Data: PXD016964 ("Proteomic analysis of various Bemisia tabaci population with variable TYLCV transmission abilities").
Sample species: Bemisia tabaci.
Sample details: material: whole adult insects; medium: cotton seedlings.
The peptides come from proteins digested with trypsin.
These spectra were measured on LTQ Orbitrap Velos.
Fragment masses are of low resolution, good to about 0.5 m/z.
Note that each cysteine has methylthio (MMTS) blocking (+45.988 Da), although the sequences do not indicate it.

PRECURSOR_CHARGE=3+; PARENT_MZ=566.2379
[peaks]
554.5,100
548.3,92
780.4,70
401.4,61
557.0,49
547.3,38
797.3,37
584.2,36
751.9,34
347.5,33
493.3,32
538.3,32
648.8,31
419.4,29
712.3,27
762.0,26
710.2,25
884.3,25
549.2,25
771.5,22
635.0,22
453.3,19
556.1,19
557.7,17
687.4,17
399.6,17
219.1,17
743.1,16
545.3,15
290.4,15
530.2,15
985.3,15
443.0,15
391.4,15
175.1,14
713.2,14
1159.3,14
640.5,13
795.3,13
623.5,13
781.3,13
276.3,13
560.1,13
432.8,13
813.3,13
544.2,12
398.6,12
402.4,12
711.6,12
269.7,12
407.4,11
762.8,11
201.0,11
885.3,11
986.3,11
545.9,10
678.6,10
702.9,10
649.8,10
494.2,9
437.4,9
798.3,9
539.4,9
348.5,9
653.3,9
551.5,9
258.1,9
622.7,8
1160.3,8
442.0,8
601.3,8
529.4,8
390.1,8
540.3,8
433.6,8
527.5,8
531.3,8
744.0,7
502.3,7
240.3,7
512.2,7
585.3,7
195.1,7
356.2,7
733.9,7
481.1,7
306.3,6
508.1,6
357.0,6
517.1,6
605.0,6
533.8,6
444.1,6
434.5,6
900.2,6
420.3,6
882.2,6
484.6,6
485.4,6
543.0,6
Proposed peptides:
1. HGEEMQTSSGDHPER - confident, 99%
Formula: C66H101N23O28S
Calculated monoisotopic mass: 1695.6907 Da
Bonds covered: 13 of 14
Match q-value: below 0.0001
Order not fixed by the main ion series: P13-E14
Fragment annotation: y1 at 175.1 | y3 at 401.4 | y4 at 538.3 | y4 2+ at 269.7 | y5 at 653.3 | y6 at 710.2 | y7 at 797.3 | y7 2+ at 399.6 | y8 at 884.3 | y8 2+ at 443.0 | y9 at 985.3 | y9 2+ at 493.3 | y10 2+ at 557.0 | y11 2+ at 622.7 | y12 2+ at 687.4 | y13 2+ at 751.9 | y14 2+ at 780.4 | b2 at 195.1 | b4 at 453.3 | b5 at 584.2 | b6 at 712.3 | b7 at 813.3 | b7 2+ at 407.4 | b8 at 900.2 | b11 at 1159.3 | b12 2+ at 648.8 | b14 2+ at 762.0 | b8-H2O at 882.2 | y3 isotope at 402.4 | y4 isotope at 539.4 | b5 isotope at 585.3 | b6 isotope at 713.2 | y7 isotope at 798.3 | y8 isotope at 885.3 | y9 isotope at 986.3 | b11 isotope at 1160.3